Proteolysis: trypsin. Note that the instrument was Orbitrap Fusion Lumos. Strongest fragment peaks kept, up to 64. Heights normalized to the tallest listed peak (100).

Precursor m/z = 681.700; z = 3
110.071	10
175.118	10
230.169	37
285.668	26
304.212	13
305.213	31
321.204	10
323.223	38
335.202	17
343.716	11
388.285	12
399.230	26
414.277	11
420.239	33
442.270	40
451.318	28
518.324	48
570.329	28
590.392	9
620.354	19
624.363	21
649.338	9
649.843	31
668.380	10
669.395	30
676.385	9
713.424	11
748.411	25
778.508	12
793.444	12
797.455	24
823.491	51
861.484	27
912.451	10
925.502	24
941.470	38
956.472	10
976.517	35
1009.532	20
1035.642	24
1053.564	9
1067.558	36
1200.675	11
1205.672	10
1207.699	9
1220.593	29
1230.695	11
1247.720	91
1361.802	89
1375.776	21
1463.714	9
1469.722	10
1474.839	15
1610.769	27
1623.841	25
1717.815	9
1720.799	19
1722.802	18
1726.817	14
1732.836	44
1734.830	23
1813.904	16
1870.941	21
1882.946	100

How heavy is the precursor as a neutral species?
Taking the proton mass 1.00728 off the m/z and then multiplying by 3 gives 2042.078 Da.

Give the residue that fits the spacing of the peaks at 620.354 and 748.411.
Observed difference: 128.057. Matching residue: glutamine (Q). Residue mass: 128.059.

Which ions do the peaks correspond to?
y1 +K[TMTpro] = 451.318; y2(2+) +R = 304.212; y4 +SE = 823.491; y6 +ED = 1067.558; y11 = 1623.841; b1 +[TMTpro]-D = 420.239; b3 +SI = 620.354; b4 +Q = 748.411; b6 +LD = 976.517; b8 +ED = 1220.593; y2-17 = 590.392; cleaved tag = 305.213

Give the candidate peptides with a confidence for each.
[TMTpro]-DSIQLDEDSERK[TMTpro] - 0.99

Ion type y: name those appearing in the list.
y1, y2, y4, y6 and y11.

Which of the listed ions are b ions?
b1, b3, b4, b6 and b8.

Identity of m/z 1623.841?
m/z 1623.841, ion y11, the last 11 residues (SIQLDEDSERK), charge 1+.